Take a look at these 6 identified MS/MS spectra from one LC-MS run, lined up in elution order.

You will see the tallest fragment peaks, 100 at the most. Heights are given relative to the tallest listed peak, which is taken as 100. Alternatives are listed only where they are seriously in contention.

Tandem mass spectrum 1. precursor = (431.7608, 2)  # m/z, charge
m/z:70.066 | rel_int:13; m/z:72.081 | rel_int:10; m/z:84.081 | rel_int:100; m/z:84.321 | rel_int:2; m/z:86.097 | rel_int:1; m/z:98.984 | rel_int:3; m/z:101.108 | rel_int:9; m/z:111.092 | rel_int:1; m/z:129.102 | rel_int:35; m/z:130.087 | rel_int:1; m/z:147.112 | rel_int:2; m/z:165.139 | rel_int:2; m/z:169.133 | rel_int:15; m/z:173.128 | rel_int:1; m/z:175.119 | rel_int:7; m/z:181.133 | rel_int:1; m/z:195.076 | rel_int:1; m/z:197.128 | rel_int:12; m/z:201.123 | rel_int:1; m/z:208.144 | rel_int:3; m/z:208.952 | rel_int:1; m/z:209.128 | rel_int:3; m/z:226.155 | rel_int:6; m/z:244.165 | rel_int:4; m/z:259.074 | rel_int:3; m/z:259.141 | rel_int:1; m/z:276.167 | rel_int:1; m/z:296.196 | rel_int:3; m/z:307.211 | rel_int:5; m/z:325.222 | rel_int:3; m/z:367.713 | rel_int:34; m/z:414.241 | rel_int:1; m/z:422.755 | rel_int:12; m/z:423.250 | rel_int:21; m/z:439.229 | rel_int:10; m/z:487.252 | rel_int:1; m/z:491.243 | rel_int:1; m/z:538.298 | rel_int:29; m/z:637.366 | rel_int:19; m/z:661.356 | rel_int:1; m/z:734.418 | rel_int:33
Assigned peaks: 70.07 (P immonium), 72.08 (V immonium), 84.08 (K-NH3 immonium), 101.11 (a1), 169.13 (int. PV-CO), 175.12 (y1), 197.13 (int. PV), 208.14 (b2-H2O), 209.13 (b2-NH3), 226.16 (b2), 259.14 (y2-NH3), 276.17 (y2), 296.20 (int. PVV), 307.21 (b3-H2O), 325.22 (b3), 367.71 (y6++), 422.76 (precursor-H2O++), 423.25 (precursor-NH3++), 439.23 (y3), 538.30 (y4), 637.37 (y5), 734.42 (y6)
Best candidate: KPVVYTR
Certainty: 99%
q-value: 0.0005

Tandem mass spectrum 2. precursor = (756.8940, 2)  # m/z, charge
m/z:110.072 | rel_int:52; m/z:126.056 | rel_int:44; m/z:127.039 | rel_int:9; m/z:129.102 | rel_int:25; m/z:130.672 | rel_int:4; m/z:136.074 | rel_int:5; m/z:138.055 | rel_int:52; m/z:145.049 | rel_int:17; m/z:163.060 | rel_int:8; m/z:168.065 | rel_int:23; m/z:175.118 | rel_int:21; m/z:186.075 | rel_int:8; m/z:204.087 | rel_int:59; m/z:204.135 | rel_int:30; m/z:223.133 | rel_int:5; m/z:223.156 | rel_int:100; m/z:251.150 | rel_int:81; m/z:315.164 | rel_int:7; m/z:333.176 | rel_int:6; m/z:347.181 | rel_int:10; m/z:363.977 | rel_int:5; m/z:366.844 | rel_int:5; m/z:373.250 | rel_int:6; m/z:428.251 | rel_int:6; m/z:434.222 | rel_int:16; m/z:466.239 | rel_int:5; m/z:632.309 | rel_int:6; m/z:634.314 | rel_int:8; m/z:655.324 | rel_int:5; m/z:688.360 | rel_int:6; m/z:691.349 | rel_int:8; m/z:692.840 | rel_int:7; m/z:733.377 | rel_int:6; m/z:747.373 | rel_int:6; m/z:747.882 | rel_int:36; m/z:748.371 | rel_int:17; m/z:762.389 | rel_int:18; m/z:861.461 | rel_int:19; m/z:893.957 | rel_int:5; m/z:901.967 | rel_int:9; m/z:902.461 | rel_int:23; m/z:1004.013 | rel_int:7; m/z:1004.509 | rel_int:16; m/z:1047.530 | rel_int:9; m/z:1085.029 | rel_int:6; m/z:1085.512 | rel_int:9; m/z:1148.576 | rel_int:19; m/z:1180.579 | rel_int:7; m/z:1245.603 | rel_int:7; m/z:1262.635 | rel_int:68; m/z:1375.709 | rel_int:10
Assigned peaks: 110.07 (H immonium), 129.10 (y1-H2O), 204.14 (y2), 223.16 (a2), 251.15 (b2), 315.16 (y3-H2O), 333.18 (y3), 347.18 (b3-H2O), 428.25 (int. VAEK), 434.22 (y4), 466.24 (b4), 634.31 (b5-H2O), 655.32 (b11++), 688.36 (y12++), 691.35 (y6), 733.38 (b6-H2O), 747.88 (precursor-H2O++), 748.37 (precursor-NH3++), 762.39 (y7), 861.46 (y8), 1047.53 (y9), 1148.58 (y10), 1245.60 (y11-NH3), 1262.64 (y11), 1375.71 (y12)
Best candidate: HINTWVAEKTEGK
Certainty: 99%
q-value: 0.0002

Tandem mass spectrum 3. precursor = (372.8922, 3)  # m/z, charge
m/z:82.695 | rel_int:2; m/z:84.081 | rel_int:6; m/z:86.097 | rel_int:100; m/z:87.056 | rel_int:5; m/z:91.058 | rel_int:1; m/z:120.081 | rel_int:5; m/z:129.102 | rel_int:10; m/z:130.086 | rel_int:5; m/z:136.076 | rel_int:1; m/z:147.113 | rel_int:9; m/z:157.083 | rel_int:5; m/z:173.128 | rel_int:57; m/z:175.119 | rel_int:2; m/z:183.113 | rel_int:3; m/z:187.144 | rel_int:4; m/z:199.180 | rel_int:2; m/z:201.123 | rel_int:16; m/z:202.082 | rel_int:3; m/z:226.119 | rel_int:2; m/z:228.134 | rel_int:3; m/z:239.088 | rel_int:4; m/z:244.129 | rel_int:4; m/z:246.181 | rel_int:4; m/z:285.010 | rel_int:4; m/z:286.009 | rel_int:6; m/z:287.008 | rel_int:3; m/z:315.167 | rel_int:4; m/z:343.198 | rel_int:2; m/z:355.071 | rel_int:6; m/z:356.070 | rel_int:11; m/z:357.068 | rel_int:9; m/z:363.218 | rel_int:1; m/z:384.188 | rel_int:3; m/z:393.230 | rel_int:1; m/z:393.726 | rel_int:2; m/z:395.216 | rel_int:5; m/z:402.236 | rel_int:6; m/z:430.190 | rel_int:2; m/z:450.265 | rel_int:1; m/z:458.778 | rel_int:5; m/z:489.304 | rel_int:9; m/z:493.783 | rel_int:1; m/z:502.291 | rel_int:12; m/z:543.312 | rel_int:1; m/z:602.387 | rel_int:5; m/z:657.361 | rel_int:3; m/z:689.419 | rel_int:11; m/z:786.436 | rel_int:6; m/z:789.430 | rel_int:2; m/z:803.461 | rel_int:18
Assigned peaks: 84.08 (K-NH3 immonium), 86.10 (L/I immonium), 87.06 (N immonium), 129.10 (y1-H2O), 130.09 (y1-NH3), 147.11 (y1), 173.13 (a2), 183.11 (b2-H2O), 201.12 (b2), 202.08 (int. NS), 228.13 (int. LN), 244.13 (int. DK), 246.18 (y2), 315.17 (int. SLN), 343.20 (int. DKV), 393.23 (y7-H2O++), 402.24 (y7++), 430.19 (int. NSID), 450.27 (y8-NH3++), 458.78 (y8++), 489.30 (y4), 493.78 (y9-NH3++), 502.29 (y9++), 602.39 (y5), 689.42 (y6), 786.44 (y7-NH3), 803.46 (y7)
Best candidate: ISLNSIDKVK
Certainty: 99%
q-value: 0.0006

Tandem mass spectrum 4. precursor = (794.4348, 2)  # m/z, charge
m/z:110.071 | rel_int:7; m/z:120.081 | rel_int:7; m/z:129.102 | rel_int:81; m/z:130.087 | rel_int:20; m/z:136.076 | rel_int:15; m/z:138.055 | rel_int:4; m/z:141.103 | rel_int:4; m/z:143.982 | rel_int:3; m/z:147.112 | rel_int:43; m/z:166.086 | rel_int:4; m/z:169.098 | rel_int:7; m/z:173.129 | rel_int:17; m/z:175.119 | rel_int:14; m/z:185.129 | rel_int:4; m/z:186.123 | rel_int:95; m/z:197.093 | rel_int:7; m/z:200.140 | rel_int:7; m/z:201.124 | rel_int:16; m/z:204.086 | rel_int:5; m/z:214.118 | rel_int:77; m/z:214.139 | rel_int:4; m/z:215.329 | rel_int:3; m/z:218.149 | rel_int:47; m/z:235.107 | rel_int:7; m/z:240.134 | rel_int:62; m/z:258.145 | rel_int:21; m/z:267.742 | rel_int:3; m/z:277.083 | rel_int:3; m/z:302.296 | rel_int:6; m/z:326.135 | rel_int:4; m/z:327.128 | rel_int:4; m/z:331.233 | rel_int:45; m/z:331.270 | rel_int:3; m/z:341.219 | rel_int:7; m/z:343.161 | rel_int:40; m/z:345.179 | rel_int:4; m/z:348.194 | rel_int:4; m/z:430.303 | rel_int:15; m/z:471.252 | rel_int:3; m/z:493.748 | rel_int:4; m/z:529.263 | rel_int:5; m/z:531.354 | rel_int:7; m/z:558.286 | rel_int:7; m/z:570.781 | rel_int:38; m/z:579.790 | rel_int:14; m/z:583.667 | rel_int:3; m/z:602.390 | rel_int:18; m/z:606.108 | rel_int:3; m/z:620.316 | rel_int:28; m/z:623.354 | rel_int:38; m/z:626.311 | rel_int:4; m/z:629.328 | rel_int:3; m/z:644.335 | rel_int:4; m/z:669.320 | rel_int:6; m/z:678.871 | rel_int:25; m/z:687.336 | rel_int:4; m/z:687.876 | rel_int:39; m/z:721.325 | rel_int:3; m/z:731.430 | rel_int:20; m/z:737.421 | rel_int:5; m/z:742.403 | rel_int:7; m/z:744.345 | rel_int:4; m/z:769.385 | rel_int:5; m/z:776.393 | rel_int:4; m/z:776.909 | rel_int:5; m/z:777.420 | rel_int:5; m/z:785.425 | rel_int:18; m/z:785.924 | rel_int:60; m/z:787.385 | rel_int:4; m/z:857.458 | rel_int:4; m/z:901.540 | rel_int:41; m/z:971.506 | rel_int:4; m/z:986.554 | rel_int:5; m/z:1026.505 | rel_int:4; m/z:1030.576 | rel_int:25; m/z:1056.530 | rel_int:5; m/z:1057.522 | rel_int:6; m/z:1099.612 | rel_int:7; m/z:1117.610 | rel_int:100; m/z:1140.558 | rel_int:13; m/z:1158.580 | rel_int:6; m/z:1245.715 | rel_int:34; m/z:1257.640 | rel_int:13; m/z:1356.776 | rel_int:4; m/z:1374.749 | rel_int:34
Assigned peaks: 129.10 (y1-H2O), 130.09 (y1-NH3), 147.11 (y1), 185.13 (int. LA), 186.12 (a2), 197.09 (b2-NH3), 200.14 (y2-H2O), 201.12 (y2-NH3), 214.12 (b2), 218.15 (y2), 240.13 (int. EK-H2O), 258.15 (int. EK), 326.14 (b3-NH3), 331.23 (y3), 343.16 (b3), 345.18 (int. EKS), 430.30 (y4), 471.25 (b4), 493.75 (b9++), 529.26 (b10++), 531.35 (y5), 558.29 (b5), 570.78 (b11-H2O++), 579.79 (b11++), 602.39 (y6), 620.32 (b12-H2O++), 623.35 (y12++), 629.33 (b12++), 669.32 (b6-H2O), 678.87 (y13-H2O++), 687.34 (b6), 687.88 (y13++), 731.43 (y7), 737.42 (y14++), 744.35 (b7), 785.43 (precursor-H2O++), 785.92 (precursor-NH3++), 901.54 (y9), 1030.58 (y10), 1057.52 (b10), 1099.61 (y11-H2O), 1117.61 (y11), 1140.56 (b11-H2O), 1158.58 (b11), 1245.72 (y12), 1257.64 (b12), 1374.75 (y13)
Best candidate: NVEKSEGLEATVLAK
Certainty: 99%
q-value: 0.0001

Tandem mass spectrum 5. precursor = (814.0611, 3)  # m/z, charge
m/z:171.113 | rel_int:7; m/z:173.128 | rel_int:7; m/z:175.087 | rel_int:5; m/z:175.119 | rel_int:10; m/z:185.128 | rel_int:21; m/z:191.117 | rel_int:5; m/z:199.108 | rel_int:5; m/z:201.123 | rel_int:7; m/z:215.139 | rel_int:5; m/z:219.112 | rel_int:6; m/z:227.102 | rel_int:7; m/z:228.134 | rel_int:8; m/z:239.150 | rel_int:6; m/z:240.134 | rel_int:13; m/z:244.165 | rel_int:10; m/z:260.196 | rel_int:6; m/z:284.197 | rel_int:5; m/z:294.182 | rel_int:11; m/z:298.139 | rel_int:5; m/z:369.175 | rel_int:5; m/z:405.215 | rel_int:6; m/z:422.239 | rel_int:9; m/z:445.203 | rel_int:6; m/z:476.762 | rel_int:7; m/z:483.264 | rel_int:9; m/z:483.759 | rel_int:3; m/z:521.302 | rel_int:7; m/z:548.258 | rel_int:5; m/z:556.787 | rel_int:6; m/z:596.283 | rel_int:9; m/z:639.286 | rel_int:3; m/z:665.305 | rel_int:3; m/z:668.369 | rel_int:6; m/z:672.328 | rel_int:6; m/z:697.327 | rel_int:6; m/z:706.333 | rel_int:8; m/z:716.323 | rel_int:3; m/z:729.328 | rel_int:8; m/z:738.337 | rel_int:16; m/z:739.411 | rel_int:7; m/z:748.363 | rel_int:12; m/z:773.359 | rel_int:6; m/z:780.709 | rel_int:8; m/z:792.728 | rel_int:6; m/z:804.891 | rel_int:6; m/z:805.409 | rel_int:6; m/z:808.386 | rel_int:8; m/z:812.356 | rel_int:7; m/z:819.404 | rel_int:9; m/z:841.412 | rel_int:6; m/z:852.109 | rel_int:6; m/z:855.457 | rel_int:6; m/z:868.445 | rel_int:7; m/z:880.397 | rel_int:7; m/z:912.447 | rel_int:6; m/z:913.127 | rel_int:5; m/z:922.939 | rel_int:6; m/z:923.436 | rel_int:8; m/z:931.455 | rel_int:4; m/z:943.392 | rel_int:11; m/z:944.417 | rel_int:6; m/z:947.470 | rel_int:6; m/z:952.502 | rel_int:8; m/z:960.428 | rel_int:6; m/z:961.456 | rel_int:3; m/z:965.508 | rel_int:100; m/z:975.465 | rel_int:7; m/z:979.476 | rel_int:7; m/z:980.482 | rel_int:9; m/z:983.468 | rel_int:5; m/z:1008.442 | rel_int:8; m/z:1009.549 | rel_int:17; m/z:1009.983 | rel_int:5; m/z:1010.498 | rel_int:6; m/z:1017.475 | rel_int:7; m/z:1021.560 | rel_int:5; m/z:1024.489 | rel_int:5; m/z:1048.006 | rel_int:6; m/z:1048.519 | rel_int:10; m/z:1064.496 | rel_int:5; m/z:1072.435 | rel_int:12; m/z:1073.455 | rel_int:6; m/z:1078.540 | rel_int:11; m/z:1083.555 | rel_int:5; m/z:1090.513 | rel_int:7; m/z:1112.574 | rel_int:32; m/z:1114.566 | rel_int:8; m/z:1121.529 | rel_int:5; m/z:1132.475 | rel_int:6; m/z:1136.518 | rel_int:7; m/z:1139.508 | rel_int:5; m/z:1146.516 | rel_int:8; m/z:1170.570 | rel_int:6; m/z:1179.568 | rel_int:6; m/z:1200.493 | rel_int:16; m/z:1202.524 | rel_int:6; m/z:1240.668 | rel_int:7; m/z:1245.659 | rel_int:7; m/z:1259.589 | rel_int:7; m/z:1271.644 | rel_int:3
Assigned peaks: 171.11 (a2), 173.13 (int. IS-CO), 191.12 (int. AF-CO), 199.11 (b2), 201.12 (int. IS), 219.11 (int. AF), 227.10 (int. PE), 228.13 (int. VQ), 294.18 (y2), 298.14 (int. PEA), 405.22 (y3-NH3), 422.24 (y3), 445.20 (int. FPEA), 483.26 (y8++), 521.30 (y4), 556.79 (y9++), 596.28 (b5), 665.31 (b6-H2O), 668.37 (y5), 672.33 (int. PEAFVQ), 729.33 (b12-H2O++), 738.34 (b12++), 739.41 (y6), 792.73 (precursor-CH4SO+++), 808.39 (precursor-NH3+++), 812.36 (b7), 868.45 (y7), 922.94 (y15++), 923.44 (y15++ iso1), 943.39 (b8), 960.43 (b16++), 965.51 (y8), 979.48 (y16++), 1008.44 (b9-CH4SO), 1009.98 (b17++), 1048.01 (y17++), 1072.44 (b9), 1112.57 (y9), 1121.53 (y18++), 1200.49 (b10), 1240.67 (y10)
Best candidate: TPM(ox)HISEMEQKFPEAFVQFK
Certainty: 99%
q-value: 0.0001

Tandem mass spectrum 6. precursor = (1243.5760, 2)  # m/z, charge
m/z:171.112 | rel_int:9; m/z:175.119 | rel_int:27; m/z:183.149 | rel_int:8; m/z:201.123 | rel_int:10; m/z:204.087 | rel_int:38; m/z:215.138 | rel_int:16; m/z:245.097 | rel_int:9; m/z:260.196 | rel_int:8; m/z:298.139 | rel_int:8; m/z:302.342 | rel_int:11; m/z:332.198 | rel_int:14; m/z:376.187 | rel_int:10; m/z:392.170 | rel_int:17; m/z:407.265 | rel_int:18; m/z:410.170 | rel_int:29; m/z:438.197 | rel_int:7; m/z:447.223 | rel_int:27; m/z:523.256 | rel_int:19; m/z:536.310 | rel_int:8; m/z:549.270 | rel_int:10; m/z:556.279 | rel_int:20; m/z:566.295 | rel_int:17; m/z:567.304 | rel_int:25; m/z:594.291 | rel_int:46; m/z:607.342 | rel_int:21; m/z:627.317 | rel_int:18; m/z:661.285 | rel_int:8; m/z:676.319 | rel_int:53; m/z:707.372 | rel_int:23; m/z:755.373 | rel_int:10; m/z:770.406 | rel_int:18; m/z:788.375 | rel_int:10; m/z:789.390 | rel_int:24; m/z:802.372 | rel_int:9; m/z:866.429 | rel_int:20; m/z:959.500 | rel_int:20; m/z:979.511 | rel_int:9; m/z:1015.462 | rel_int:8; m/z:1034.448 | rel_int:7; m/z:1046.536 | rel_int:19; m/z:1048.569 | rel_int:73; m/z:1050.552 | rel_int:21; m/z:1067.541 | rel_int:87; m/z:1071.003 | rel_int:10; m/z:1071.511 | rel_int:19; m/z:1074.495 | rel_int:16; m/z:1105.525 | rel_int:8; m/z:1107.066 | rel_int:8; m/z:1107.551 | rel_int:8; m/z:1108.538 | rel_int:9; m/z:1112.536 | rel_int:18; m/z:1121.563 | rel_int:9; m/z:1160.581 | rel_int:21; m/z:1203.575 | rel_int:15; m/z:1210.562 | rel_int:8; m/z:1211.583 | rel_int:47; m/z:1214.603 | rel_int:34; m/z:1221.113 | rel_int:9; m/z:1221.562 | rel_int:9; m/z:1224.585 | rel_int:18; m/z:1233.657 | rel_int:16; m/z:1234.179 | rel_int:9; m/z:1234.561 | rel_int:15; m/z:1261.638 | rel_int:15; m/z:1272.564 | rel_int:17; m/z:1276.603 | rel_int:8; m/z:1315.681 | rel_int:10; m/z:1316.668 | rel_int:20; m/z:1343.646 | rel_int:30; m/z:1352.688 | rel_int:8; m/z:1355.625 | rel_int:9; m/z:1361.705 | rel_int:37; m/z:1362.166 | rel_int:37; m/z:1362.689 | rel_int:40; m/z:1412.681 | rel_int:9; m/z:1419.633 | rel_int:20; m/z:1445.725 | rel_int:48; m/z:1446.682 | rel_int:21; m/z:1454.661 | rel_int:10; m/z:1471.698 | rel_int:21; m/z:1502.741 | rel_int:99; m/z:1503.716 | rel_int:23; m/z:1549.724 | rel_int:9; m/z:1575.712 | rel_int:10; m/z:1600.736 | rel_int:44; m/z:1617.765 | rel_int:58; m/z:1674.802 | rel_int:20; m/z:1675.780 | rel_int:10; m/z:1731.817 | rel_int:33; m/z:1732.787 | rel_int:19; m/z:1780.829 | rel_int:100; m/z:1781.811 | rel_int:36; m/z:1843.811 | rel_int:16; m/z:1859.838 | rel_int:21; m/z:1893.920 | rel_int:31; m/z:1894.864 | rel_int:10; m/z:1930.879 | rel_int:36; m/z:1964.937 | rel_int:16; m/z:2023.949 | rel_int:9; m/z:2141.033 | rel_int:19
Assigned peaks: 171.11 (a2), 260.20 (y2), 298.14 (int. PEA), 407.27 (y3), 536.31 (y4), 556.28 (b5), 607.34 (y5), 627.32 (b6), 661.29 (int. PEAYAE), 755.37 (b7), 770.41 (y6), 1015.46 (b9), 1067.54 (y9), 1071.00 (y18++), 1071.51 (y18++ iso1), 1211.58 (precursor-CH4SO++), 1214.60 (y10), 1234.56 (precursor-H2O++), 1272.56 (b11), 1343.65 (y11), 1355.63 (b12-CH4SO), 1419.63 (b12), 1454.66 (y12-NH3), 1471.70 (y12), 1600.74 (y13), 1731.82 (y14), 1859.84 (y15), 1930.88 (y16), 2141.03 (y18)
Best candidate: TPM(ox)PIAQMEQEFPEAYAEFLK
Certainty: 90%
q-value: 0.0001

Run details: Digestion of the proteins employed trypsin.